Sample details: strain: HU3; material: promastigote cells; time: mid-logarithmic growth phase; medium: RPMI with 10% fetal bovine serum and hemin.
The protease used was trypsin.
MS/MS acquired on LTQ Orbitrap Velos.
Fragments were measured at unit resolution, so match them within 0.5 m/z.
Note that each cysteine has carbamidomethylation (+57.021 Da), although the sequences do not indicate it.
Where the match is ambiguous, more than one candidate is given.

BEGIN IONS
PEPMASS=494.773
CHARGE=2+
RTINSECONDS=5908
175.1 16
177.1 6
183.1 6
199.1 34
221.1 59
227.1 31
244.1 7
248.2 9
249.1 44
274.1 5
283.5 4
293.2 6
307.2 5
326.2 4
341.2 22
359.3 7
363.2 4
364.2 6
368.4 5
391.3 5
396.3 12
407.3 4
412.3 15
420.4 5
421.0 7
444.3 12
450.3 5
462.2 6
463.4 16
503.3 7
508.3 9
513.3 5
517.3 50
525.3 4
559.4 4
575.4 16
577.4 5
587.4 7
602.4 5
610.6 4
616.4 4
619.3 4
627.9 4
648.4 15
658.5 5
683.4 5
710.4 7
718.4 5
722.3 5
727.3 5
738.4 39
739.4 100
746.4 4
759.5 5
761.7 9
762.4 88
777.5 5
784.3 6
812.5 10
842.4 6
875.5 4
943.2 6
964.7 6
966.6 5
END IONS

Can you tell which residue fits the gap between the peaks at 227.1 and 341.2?
Spacing 114.1 -> asparagine (N), residue mass 114.0.

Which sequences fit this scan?
LLNMPICK
Estimated confidence: 0.99

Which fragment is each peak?
ion	m/z
y2+ +CK	307.2
y3+ +I	420.4
y4+ +P	517.3
y5+ +M	648.4
y6+ +N	762.4
y7+ +L	875.5
b2+ +LL	227.1
b3+ +N	341.2
b7+	842.4
a2+	199.1
a4+	444.3

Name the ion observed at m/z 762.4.
That peak, m/z 762.4, is y6+: the last 6 residues (NMPICK), charge 1+.

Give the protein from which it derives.
non-specific serine/threonine protein kinase (CGC20_29140, A0A504WZY6), residues 296 to 303.